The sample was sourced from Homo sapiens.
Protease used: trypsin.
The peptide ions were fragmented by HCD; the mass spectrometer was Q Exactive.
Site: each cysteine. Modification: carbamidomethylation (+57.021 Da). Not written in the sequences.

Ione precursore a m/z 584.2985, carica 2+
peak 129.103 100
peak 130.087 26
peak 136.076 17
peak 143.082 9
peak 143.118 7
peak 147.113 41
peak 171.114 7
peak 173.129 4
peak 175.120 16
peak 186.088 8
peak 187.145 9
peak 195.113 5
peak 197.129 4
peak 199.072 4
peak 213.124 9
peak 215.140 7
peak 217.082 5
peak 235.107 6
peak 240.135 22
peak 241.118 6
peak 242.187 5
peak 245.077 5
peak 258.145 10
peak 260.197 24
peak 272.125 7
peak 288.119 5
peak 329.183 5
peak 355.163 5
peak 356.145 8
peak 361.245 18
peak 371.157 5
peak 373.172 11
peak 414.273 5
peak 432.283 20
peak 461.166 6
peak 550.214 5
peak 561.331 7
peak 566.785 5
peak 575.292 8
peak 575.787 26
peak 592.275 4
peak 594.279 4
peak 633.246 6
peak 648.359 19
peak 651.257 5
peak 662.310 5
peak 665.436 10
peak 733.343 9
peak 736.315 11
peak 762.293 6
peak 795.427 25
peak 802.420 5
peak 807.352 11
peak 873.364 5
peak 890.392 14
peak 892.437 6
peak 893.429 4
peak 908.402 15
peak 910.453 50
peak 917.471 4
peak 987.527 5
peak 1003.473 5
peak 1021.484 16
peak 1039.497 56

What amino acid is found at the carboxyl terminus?
Lysine, written K.

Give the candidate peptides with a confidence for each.
KEDFSEATLK
Confidence: 99%

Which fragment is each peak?
129.103 [y1-18]; 130.087 [y1-17]; 147.113 [y1]; 187.145 [int TL-28]; 197.129 [int TL-18]; 199.072 [int SE-18]; 215.140 [int TL]; 217.082 [int SE]; 235.107 [int FS]; 240.135 [b2-18]; 241.118 [b2-17]; 242.187 [y2-18]; 245.077 [int ED]; 258.145 [b2]; 260.197 [y2]; 288.119 [int SEA]; 355.163 [b3-18]; 356.145 [b3-17]; 361.245 [y3]; 373.172 [b3]; 414.273 [y4-18]; 432.283 [y4]; 561.331 [y5]; 575.292 [precursor-18^2]; 575.787 [precursor-17^2]; 648.359 [y6]; 736.315 [b6]; 795.427 [y7]; 807.352 [b7]; 890.392 [b8-18]; 892.437 [y8-18]; 893.429 [y8-17]; 908.402 [b8]; 910.453 [y8]; 1003.473 [b9-18]; 1021.484 [b9]; 1039.497 [y9]

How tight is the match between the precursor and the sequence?
The error is +0.5 ppm relative to the theoretical m/z of 584.2982.

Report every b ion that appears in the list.
b2, b3, b6, b7, b8 and b9.

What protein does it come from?
Quinone oxidoreductase PIG3 (TP53I3, Q53FA7), residues 194 to 203.